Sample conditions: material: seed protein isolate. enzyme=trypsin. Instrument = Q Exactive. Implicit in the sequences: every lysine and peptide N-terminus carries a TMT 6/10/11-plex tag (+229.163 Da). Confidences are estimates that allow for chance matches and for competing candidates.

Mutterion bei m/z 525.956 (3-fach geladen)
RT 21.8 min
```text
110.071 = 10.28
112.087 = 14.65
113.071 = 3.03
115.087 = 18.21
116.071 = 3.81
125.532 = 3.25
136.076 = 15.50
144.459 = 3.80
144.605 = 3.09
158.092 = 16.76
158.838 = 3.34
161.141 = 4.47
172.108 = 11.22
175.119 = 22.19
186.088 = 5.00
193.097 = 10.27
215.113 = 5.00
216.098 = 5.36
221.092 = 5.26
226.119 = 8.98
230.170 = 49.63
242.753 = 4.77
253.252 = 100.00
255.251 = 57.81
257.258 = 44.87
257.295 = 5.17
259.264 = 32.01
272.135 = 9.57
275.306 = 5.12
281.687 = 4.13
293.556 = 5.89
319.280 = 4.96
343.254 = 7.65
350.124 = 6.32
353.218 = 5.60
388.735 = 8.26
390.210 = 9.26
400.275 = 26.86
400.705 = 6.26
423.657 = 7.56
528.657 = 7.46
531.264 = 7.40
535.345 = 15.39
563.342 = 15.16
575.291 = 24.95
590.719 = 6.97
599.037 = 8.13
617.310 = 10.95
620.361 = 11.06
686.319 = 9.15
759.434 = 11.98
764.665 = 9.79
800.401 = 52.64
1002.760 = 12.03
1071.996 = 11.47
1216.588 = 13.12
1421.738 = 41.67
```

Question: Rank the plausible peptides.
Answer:
- IGYGRPQGQTGGR [near certain]

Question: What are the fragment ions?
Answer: 800.401 y8, 230.170 tag ion, 400.275 b2, 575.291 y6, 175.119 y1, 158.092 y1-NH3, 136.076 imm Y, 535.345 a3, 563.342 b3, 112.087 imm R-NH3, 1216.588 y12-NH3, 759.434 b5-NH3, 620.361 b4, 617.310 y12^2, 272.135 y3-NH3, 390.210 y4, 686.319 y7-NH3, 388.735 b5^2, 343.254 b1, 400.705 y8^2, 216.098 internal-TGG, 215.113 y2-NH3

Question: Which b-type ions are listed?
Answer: b1, b2, b3, b4 and b5.

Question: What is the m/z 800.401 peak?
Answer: The ion at m/z 800.401 is y8, corresponding to the last 8 residues (PQGQTGGR), charge 1+.

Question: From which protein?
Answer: Ras- protein RABB1c (KIW84_012116, A0A9D5BGP7, Pisum sativum), residues 187 to 199.